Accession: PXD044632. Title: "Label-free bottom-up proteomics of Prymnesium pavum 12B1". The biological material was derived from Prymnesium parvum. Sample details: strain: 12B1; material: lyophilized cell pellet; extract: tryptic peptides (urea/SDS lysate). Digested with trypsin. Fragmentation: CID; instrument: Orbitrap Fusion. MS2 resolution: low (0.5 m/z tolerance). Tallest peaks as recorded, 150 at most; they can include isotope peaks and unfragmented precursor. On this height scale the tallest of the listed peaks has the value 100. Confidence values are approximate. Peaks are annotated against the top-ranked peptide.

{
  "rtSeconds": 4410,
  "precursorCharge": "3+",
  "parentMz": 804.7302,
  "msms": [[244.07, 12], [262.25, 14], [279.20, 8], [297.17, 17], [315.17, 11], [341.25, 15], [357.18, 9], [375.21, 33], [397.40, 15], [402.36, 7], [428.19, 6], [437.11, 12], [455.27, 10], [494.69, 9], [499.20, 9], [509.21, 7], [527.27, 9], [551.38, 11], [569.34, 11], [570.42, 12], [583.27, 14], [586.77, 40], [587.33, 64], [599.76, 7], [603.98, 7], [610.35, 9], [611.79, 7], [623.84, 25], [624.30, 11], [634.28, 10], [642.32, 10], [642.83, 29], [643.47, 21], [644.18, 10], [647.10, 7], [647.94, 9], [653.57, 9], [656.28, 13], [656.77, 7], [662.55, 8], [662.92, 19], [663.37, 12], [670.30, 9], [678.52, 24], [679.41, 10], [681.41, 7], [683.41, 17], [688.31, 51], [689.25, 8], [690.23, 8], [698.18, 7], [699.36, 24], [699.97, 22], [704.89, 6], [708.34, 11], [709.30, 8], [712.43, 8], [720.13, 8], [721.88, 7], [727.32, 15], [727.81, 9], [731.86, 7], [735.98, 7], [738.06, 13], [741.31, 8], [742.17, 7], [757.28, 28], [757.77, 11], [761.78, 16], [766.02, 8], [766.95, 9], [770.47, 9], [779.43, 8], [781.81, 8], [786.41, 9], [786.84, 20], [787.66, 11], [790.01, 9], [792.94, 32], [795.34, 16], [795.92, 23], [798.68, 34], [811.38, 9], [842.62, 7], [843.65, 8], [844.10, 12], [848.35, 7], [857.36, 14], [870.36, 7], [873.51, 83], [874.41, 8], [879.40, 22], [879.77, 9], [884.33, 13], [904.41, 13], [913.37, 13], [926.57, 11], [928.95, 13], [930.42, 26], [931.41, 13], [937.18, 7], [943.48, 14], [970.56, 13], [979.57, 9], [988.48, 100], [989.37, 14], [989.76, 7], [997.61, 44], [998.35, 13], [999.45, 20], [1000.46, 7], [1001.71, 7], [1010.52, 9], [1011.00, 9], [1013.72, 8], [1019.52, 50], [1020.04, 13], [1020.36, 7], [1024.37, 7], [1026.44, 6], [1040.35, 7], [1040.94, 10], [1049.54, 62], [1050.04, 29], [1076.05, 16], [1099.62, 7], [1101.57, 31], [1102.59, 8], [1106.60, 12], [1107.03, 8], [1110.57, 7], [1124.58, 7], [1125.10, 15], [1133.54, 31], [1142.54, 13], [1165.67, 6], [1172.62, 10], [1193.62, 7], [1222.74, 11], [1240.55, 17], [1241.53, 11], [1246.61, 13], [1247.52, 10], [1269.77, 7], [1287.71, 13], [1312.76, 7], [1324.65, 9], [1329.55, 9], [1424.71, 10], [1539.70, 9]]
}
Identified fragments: 988.48 y9, 873.51 y8, 587.33 y5, 1049.54 y20^2, 688.31 y6, 1019.52 b20^2, 997.61 b10, 586.77 y11^2, 375.21 y3, 1101.57 y10, 1133.54 b22^2, 879.40 y17^2, 1240.55 b12, 1076.05 b21^2, 795.34 b8-H2O, 262.25 y2, 943.48 y18^2, 989.37 y9 isotope, 1142.54 y22^2, 1287.71 y12, 884.33 b9, 656.28 b13^2, 913.37 b18^2, 844.10 y16^2, 1106.60 y21^2, 708.34 y13^2 or b7-H2O, 315.17 b3, 1241.53 b12 isotope, 1424.71 b14, 1172.62 y11, 1539.70 b15, 770.47 b15^2, 670.30 y6-H2O, 499.20 b10^2 or a5, 357.18 y3-H2O, 527.27 b5, 1102.59 y10 isotope, 874.41 y8 isotope, 689.25 y6 isotope, 509.21 b5-H2O, 1124.58 b22-H2O^2, 611.79 b12-H2O^2
First choice: EANPDKASALQDAIDGKTPDLDK (99%)
Modified residues: none
Elemental formula: C101H166N28O40
Calculated mass: 2411.1816 Da
Error: -5.3 ppm
Backbone bonds with an ion: 18 of 22
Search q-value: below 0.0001
Source protein: Transketolase (AB1Y20_001619, A0AB34K965)
Measured neutral mass: 2411.169 Da
Residues the ladder does not order: P4-D5, S8-A9, G16-K17, P19-D20